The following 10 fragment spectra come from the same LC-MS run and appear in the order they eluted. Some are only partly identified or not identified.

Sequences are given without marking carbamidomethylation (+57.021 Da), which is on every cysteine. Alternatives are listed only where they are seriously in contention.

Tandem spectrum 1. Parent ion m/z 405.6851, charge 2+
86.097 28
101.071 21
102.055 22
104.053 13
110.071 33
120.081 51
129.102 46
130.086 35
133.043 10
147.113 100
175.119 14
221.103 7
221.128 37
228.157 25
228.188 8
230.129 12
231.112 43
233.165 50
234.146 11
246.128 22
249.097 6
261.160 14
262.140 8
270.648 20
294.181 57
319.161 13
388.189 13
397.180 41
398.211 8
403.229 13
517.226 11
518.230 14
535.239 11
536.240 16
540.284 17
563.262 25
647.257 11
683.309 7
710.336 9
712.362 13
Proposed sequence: unidentified
Measured neutral mass: 809.356 Da

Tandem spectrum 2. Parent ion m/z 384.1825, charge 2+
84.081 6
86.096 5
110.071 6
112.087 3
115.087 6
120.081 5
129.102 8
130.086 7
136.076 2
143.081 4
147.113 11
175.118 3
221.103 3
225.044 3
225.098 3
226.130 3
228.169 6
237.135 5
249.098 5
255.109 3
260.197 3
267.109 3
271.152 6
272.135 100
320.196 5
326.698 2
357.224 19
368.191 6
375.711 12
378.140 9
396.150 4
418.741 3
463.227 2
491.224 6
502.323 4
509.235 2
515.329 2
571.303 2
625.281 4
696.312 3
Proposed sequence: no reliable match
Measured neutral mass: 766.350 Da

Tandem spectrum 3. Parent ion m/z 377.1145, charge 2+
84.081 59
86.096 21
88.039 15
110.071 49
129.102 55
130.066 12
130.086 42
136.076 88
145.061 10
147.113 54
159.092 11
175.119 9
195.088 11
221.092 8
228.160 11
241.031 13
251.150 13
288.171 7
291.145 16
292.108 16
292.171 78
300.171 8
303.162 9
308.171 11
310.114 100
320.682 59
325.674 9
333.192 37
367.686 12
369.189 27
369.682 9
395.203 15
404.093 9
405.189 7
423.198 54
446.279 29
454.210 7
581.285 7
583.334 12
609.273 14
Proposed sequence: no reliable match
Measured neutral mass: 752.214 Da

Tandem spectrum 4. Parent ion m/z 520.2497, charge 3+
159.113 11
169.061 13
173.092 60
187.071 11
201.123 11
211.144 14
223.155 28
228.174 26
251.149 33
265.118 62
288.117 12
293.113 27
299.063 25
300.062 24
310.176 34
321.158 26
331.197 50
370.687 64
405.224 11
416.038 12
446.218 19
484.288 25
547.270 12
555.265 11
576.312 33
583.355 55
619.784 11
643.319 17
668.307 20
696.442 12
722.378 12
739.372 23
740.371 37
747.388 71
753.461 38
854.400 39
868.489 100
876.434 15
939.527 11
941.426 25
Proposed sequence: no peptide assigned
Measured neutral mass: 1557.727 Da
Some peaks fit a peptide that may have been co-isolated: TADGIVSHLK, charge 2, m/z 520.79; its peaks: b2+ 173.092, b3+ 288.117, y4+ 484.288, y5+ 583.355, y6+ 696.442, y7+ 753.461, y8+ 868.489, y9+ 939.527

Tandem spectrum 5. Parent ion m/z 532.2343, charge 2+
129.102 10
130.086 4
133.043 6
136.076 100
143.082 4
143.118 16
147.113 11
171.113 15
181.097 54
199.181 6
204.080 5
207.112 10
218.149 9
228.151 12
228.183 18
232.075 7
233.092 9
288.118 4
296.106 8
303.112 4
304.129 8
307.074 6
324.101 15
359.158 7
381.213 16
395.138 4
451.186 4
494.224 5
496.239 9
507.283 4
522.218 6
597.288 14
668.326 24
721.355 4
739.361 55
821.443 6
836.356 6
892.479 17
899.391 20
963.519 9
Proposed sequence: unidentified
Measured neutral mass: 1062.454 Da
Some peaks fit a peptide that may have been co-isolated: YCAATDYAK, charge 2, m/z 531.73; its peaks: y1+ 147.113, y2+ 218.149, b2+ 324.101, y3+ 381.213, b3+ 395.138, y4+ 496.239, y5+ 597.288, y6+ 668.326, y7+ 739.361, y8+ 899.391

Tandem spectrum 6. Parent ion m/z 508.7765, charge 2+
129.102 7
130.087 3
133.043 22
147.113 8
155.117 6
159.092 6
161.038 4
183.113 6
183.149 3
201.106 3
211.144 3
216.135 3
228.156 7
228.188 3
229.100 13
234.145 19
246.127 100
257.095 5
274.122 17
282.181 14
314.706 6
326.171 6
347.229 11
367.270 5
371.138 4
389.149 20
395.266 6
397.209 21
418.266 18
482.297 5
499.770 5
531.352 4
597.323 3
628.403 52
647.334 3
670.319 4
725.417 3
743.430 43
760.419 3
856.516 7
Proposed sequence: no peptide assigned
Measured neutral mass: 1015.538 Da

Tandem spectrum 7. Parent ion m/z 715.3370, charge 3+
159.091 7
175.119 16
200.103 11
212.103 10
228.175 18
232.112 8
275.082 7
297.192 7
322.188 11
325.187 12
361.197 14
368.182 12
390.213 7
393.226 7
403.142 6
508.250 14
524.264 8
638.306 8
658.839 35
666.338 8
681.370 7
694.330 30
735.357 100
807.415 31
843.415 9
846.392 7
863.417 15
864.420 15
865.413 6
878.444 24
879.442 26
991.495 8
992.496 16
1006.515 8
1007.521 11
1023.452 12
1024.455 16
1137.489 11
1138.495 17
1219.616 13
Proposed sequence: unidentified
Measured neutral mass: 2142.989 Da
Some peaks fit a peptide that may have been co-isolated: ALHADWLAQNCQPNYWR, charge 3, m/z 715.00; its peaks: y1+ 175.119, b3+ 322.188, y2+ 361.197, b4+ 393.226, b5+ 508.250, y3+ 524.264, y4+ 638.306, b6+ 694.330, y5+ 735.357, b7+ 807.415, y6+ 863.417, b9+ 1006.515, y7+ 1023.452, y8+ 1137.489

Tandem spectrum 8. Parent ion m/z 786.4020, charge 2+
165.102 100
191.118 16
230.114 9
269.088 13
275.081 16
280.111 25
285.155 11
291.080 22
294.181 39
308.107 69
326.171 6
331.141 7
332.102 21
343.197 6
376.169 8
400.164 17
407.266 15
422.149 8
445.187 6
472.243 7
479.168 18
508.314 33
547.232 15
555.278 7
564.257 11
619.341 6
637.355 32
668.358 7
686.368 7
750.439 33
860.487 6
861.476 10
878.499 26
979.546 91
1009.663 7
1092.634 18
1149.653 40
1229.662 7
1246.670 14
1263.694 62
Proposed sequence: no confident match
Measured neutral mass: 1570.789 Da
Some peaks fit a peptide that may have been co-isolated: FCNGLTQIETLFK, charge 2, m/z 785.90; its peaks: y2+ 294.181, b2+ 308.107, y3+ 407.266, b3+ 422.149, b4+ 479.168, y4+ 508.314, y5+ 637.355, y6+ 750.439, y7+ 878.499, y8+ 979.546, y9+ 1092.634, y10+ 1149.653, y11+ 1263.694

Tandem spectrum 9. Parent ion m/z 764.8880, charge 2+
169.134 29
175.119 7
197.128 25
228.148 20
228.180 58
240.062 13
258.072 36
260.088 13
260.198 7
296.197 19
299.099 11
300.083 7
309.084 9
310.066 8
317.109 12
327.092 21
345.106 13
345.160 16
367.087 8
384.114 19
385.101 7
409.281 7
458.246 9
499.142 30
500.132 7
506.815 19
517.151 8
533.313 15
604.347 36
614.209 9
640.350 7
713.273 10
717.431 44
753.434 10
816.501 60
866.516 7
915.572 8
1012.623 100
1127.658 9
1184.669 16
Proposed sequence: unidentified
Measured neutral mass: 1527.761 Da

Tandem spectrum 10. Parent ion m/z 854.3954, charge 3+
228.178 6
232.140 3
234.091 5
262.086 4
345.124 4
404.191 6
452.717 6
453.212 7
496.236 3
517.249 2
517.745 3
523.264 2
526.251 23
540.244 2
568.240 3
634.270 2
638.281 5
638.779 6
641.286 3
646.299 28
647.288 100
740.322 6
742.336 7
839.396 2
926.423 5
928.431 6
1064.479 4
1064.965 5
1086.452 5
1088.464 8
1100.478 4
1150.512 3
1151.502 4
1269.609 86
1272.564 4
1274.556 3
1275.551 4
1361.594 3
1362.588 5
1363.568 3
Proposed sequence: not identified
Measured neutral mass: 2560.164 Da

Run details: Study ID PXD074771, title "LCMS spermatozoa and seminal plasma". Biological source: Equus caballus. The sample: material: seminal plasma. The protease here was trypsin. Spectra were recorded on Q Exactive HF using HCD fragmentation.